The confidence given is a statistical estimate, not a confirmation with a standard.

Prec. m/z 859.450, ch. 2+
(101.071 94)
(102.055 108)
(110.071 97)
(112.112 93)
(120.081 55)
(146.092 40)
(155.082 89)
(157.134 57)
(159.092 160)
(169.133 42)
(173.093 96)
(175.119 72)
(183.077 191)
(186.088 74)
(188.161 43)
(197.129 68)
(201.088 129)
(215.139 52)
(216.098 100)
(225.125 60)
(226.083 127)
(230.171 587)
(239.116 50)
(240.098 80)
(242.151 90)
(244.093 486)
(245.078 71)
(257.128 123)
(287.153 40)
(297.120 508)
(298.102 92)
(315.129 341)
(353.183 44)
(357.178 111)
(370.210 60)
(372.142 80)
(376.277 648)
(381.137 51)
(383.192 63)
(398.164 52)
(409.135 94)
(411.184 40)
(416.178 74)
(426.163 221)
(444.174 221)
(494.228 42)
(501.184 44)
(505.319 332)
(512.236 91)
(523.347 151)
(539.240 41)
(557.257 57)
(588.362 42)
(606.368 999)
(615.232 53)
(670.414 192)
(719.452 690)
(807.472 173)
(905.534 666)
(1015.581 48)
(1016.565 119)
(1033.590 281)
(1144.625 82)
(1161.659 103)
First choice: EANELQQWITEK[TMT6plex] [almost certain, 99%]
Intensity explained: 80% | Backbone bonds with an ion: 10 of 11 | Source protein: Spectrin alpha chain, non-erythrocytic 1 (Sptan1, P16546) | Location: 1099-1110 | Species: Mus musculus | Residues whose order the peaks leave open: E1-A2
Peak annotations:
606.368,y3
719.452,y4
905.534,y5
376.277,y1
230.171,whole tag
297.120,b3-H2O
244.093,int(NE)
315.129,b3
505.319,y2
1033.590,y6
426.163,b4-H2O
444.174,b4
183.077,b2-H2O
159.092,imm. W
201.088,b2
226.083,int(NE-H2O)
257.128,int(QQ)
1016.565,y6-NH3
357.178,int(NEL)
102.055,a1
1161.659,y7
216.098,int(NE-CO)
173.093,a2
101.071,imm. Q
298.102,b3-NH3
242.151,int(LQ)
1144.625,y7-NH3
186.088,int(AN)
416.178,a4
197.129,int(IT-H2O)
370.210,int(LQQ)
557.257,b5
215.139,int(IT)
1015.581,y6-H2O
588.362,y3-H2O

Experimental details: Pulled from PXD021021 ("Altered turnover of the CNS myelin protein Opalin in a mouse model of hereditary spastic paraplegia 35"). Sample origin: Mus musculus. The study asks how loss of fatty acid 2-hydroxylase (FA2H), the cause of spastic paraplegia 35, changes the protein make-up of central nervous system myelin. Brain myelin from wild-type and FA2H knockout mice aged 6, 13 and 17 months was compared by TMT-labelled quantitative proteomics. Sample details: material: brain myelin; mixed conditions: wild type and FA2H knockout at 6, 13 and 17 months. Protease: trypsin. For these measurements the instrument was LTQ Orbitrap Velos. These are deconvoluted peaks, so an ion of higher charge, the precursor included, can appear at its 1+ m/z.